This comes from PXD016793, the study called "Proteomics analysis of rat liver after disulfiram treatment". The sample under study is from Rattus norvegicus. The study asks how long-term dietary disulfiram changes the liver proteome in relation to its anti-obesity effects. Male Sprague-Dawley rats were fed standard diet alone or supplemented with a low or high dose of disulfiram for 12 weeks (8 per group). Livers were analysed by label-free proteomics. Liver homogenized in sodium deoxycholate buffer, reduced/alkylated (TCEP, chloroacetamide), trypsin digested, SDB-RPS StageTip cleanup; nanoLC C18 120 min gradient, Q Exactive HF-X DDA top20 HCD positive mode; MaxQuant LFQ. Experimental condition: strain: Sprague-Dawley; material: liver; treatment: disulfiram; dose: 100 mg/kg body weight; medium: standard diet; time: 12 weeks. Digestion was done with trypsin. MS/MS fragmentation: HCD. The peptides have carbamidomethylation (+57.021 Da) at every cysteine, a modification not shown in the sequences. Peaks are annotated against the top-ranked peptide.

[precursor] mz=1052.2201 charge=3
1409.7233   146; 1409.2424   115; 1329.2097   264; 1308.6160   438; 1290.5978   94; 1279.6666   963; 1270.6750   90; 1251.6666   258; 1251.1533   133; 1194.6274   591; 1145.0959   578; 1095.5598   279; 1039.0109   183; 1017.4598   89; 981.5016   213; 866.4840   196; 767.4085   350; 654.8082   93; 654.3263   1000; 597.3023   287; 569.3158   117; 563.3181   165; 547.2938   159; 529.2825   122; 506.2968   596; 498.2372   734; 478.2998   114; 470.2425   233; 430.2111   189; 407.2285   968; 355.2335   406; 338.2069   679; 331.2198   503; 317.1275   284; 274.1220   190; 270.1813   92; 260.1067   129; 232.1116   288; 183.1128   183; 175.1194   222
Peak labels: y1+ +R (175.12), y2+ +R (331.22), y4+ +TD (547.29), y8+ (1017.46), y10+ +KY (1308.62), y10++ (654.81), y16++ (981.50), y17++ +D (1039.01), y18++ +L (1095.56), y19++ +V (1145.10), y20++ +V (1194.63), y21++ +L (1251.15), y22++ +G (1279.67), y23++ +V (1329.21), y24++ +C (1409.24), b3+ +(-17.03)-QIL (338.21), b4+ +C (498.24), b5+ +V (597.30), b6+ +G (654.33), b7+ +L (767.41), b8+ +V (866.48), y4-H2O+ (529.28), y10-H2O+ (1290.60), y22-H2O++ (1270.68), a4+ (470.24), internal-CV-CO (232.11), internal-CV (260.11), internal-VGL (270.18), internal-LC (274.12), internal-CVG (317.13), internal-LCVG (430.21)
Sequence: (-17.03)-QILCVGLVVLDIINVVDKYPEEDTDRR - firm
PTMs: cyclisation to pyroglutamate on the N-terminus; Molecular formula: C139H228N36O45S; Error: +0.1 ppm; Explained intensity: 77%; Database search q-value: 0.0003; Protein: Ketohexokinase (Khk, Q02974); Residues: 5-31; Taxon: Rattus norvegicus; Neutral mass: 3153.638 Da